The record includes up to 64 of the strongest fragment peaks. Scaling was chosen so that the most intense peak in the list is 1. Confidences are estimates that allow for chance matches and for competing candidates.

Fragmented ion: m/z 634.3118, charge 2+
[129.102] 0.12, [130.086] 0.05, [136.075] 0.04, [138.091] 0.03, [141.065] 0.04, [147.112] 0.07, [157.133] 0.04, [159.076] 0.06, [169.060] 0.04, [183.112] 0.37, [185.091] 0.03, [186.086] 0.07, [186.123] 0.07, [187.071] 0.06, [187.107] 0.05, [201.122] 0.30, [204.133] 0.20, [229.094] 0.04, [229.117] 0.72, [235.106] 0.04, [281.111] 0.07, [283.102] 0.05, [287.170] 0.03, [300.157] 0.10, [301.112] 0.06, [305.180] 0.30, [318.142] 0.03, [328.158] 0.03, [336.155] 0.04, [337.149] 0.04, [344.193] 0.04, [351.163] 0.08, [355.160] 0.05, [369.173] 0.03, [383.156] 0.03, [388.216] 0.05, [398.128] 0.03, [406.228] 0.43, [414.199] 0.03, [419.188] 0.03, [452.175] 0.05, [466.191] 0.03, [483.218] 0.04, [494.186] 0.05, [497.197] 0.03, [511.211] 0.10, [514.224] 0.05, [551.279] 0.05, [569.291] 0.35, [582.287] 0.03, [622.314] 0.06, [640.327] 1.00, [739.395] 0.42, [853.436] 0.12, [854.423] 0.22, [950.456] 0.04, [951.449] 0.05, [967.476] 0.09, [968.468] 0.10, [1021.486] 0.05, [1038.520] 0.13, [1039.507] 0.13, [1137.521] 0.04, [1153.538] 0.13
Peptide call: IDANNVAYTTGK at M+1
Chance of being right: 75%
Other possibilities: IDANN[Deamidated]VAYTTGK (10%)
The 1 Da shift has two readings: isotope or deamidation.
From protein: Gamma-butyrobetaine dioxygenase (BBOX1, O75936) | Location: 187-198 | Organism: Homo sapiens | Neutral mass: 1266.609 Da (M+1 peak)
Ions assigned for the first candidate:
129.102,y1-H2O
130.086,y1-NH3
136.075,imm(Y)
141.065,int TG-H2O
147.112,y1
159.076,int TG
186.086,int AN
186.123,y2-H2O
187.071,int DA
187.107,y2-NH3
201.122,a2
204.133,y2
229.094,int NN
229.117,b2
235.106,int AY
287.170,y3-H2O
300.157,b3
301.112,int DAN
305.180,y3
318.142,int AYT-H2O
328.158,int NNV
336.155,int AYT
388.216,y4-H2O
406.228,y4
414.199,b4
511.211,b5-NH3
551.279,y5-H2O
569.291,y5
622.314,y6-H2O
640.327,y6
739.395,y7
853.436,y8
950.456,y9-NH3
967.476,y9
1021.486,y10-NH3
1038.520,y10
1153.538,y11

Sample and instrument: The sample was obtained from Homo sapiens. Proteins were subjected to digestion with trypsin. Fragmentation method: HCD.